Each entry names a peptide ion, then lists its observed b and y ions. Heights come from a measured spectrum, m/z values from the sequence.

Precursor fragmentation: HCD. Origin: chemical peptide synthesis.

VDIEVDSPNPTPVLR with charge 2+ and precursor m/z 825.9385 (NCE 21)
(175.119, 114) "y1"
(288.203, 113) "y2"
(328.187, 129) "b3"
(457.229, 534) "b4"
(484.324, 447) "y4"
(556.298, 397) "b5"
(671.325, 351) "b6"
(682.425, 323) "y6"
(718.891, 199) "y13 2+"
(758.357, 351) "b7"
(796.468, 98) "y7"
(893.520, 1000) "y8"
(969.452, 118) "b9"
(980.552, 496) "y9"
(1095.579, 857) "y10"
(1167.553, 197) "b11"
(1194.648, 372) "y11"
(1323.690, 91) "y12"
(1476.758, 87) "b14"

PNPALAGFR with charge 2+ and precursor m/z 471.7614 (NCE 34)
(175.119, 481) "y1"
(212.103, 612) "b2"
(322.187, 53) "y2"
(366.214, 175) "y7 2+"
(379.209, 133) "y3"
(450.246, 178) "y4"
(563.330, 216) "y5"
(634.367, 196) "y6"
(731.420, 1000) "y7"
(845.463, 107) "y8"

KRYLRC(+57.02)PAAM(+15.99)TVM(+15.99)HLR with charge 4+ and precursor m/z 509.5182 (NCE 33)
(175.119, 781) "y1"
(213.135, 175) "y3 2+"
(285.203, 34) "b2"
(286.652, 190) "y4 2+"
(288.203, 446) "y2"
(336.187, 91) "y5 2+"
(349.196, 104) "b8 3+"
(359.230, 70) "b5 2+"
(372.875, 166) "b9 3+"
(386.710, 95) "y6 2+"
(421.886, 319) "b10 3+"
(425.262, 747) "y3"
(439.245, 59) "b6 2+"
(455.569, 159) "b11 3+"
(460.228, 39) "y7 2+"
(488.592, 59) "b12 3+"
(523.290, 226) "b8 2+"
(558.808, 1000) "b9 2+"
(572.297, 840) "y4"
(632.326, 474) "b10 2+"
(671.366, 117) "y5"
(682.850, 392) "b11 2+"
(732.384, 144) "b12 2+"
(772.413, 64) "y6"